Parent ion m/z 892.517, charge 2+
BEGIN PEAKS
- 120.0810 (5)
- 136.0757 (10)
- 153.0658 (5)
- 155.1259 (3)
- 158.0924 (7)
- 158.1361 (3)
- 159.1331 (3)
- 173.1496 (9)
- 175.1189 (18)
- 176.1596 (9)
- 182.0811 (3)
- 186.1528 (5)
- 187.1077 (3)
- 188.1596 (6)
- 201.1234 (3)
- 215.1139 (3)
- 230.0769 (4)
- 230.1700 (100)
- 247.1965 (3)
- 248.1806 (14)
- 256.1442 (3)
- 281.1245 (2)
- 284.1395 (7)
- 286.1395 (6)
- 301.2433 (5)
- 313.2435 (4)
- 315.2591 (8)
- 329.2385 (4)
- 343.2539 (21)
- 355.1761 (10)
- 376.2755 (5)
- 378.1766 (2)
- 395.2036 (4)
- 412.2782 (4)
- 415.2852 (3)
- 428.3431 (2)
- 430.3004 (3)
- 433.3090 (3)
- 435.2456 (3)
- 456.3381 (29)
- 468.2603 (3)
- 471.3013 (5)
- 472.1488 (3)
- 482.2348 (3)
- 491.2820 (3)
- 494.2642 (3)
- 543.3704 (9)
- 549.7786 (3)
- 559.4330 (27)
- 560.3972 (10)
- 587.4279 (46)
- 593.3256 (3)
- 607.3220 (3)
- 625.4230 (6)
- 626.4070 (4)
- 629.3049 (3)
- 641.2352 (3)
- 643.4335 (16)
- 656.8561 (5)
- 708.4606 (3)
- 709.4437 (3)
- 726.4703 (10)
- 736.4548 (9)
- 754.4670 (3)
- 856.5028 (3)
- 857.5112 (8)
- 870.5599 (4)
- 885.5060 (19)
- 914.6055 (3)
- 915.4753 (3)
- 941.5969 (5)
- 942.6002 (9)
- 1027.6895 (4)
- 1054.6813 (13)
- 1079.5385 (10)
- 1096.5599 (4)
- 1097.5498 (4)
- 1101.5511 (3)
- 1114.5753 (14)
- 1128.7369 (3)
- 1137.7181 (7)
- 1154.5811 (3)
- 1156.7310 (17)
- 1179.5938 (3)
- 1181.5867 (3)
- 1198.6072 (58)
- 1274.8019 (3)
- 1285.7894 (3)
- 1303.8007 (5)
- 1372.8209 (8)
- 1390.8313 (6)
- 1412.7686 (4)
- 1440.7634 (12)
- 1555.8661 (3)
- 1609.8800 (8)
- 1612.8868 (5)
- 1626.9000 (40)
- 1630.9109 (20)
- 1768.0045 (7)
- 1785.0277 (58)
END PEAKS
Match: [TMT6plex]-K[TMT6plex]PWALTFSYGR (confident, 99%)
Calculated monoisotopic mass: 1783.0187 Da
Bond coverage: 8 of 10
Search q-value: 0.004
Neutral mass: 1783.019 Da
Ions assigned: [(175.1189, "y1"), (395.2036, "y3"), (482.2348, "y4"), (629.3049, "y5"), (587.4279, "b1"), (870.5599, "b3"), (941.5969, "b4"), (1054.6813, "b5"), (158.0924, "y1-NH3"), (215.1139, "y2-NH3"), (378.1766, "y3-NH3"), (1179.5938, "y10-H2O"), (1137.7181, "b6-H2O"), (559.4330, "a1"), (120.0810, "immonium F"), (136.0757, "immonium Y"), (230.1700, "cleaved tag")]

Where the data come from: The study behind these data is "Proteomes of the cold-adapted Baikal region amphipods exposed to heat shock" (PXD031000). Recorded for this sample: organism: Eulimnogammarus cyaneus; material: whole body; mixed conditions: heat shock (24.6 °C, 24 h), control 6 °C before and after exposition, pooled reference. Enzyme used for proteolysis: trypsin. The spectra were recorded on Q Exactive. The software merged each recognised isotope cluster into one peak at charge 1.